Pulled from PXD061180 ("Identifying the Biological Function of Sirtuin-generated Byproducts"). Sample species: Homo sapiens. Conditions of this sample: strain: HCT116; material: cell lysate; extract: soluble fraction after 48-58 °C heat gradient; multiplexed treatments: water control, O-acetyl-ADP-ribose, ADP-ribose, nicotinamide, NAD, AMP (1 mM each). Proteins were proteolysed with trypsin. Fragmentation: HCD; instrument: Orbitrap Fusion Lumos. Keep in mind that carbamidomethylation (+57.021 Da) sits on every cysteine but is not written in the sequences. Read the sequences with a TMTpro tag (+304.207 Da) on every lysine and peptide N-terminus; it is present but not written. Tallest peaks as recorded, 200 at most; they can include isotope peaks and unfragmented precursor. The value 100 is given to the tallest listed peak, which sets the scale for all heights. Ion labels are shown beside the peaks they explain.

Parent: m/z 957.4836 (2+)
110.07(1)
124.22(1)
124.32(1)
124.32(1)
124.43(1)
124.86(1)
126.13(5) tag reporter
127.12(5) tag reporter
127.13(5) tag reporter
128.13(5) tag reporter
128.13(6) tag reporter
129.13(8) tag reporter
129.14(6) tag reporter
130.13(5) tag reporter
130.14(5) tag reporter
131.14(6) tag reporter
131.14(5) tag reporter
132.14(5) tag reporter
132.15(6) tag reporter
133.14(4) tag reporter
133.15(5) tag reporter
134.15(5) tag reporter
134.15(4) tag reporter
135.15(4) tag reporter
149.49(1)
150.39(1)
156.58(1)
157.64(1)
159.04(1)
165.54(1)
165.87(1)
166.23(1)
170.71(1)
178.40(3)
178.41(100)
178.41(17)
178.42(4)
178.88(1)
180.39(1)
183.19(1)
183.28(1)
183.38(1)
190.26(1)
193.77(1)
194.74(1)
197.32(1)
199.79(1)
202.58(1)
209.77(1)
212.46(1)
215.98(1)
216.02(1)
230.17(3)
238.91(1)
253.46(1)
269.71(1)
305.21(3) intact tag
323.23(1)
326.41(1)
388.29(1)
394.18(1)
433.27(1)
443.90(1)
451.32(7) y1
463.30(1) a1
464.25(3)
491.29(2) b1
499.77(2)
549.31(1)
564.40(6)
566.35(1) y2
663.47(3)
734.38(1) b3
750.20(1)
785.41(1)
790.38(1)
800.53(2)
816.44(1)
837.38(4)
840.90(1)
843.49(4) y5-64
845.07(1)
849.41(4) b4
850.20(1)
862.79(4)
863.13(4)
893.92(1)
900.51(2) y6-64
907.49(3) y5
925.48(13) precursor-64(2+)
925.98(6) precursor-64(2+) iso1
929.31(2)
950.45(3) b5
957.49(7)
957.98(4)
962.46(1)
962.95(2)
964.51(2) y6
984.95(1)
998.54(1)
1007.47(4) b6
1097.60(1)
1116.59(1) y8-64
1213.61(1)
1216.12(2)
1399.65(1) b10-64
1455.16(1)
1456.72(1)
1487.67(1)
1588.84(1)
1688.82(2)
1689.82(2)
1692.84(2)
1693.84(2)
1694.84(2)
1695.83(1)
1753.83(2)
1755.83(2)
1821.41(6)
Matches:
1. WQDDTGPPM[Oxidation]DK (very likely)
Elemental formula: C71[13C]14H130N16[15N]4O27S
Precursor error: +2.1 ppm
Share of listed intensity explained: 38%
Bond coverage: 7 of 10
Measured neutral mass: 1912.953 Da